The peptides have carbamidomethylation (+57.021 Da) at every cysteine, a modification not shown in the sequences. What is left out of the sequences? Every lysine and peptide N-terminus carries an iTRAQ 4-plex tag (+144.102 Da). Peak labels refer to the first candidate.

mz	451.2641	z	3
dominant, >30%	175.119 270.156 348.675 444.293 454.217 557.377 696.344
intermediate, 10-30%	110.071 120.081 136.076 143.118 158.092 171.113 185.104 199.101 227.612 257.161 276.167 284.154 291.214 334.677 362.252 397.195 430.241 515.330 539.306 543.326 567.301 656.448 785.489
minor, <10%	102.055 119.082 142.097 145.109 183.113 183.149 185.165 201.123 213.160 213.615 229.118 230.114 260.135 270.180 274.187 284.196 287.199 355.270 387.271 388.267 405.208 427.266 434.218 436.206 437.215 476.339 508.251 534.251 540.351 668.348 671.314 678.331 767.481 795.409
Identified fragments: [(175.12, "y1 +R"), (274.19, "y2 +V"), (387.27, "y3 +L"), (444.29, "y4 +G"), (557.38, "y5 +L"), (656.45, "y6 +V"), (785.49, "y7 +E"), (260.14, "b1 +D"), (397.20, "b2 +H"), (199.10, "b2++"), (454.22, "b3 +G"), (227.61, "b3++"), (567.30, "b4 +L"), (284.15, "b4++"), (696.34, "b5 +E"), (348.68, "b5++"), (795.41, "b6 +V"), (158.09, "y1-NH3"), (257.16, "y2-NH3"), (427.27, "y4-NH3"), (540.35, "y5-NH3"), (767.48, "y7-H2O"), (436.21, "b3-H2O"), (678.33, "b5-H2O"), (539.31, "a4"), (668.35, "a5"), (143.12, "internal GL-CO"), (171.11, "internal GL"), (185.17, "internal VL-CO"), (201.12, "internal EV-CO"), (213.16, "internal VL"), (229.12, "internal EV"), (270.18, "internal VLG"), (284.20, "internal LGL"), (437.22, "internal HGLE"), (102.06, "E immonium"), (110.07, "H immonium"), (145.11, "cleaved tag")]
Candidates, best first:
#1 DHGLEVLGLVR [firm]
PTMs: only the fixed ones
Theoretical neutral mass: 1350.7741 Da
Share of listed intensity explained: 72%
Measured neutral mass: 1350.770 Da
Order taken from the database: none

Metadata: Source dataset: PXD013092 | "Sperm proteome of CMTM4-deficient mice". Material from Mus musculus was analysed. Sample details: material: sperm; itraq mix: Cmtm4 knockout and wild type. Proteins were digested with trypsin. Mass spectrometer used: Q Exactive.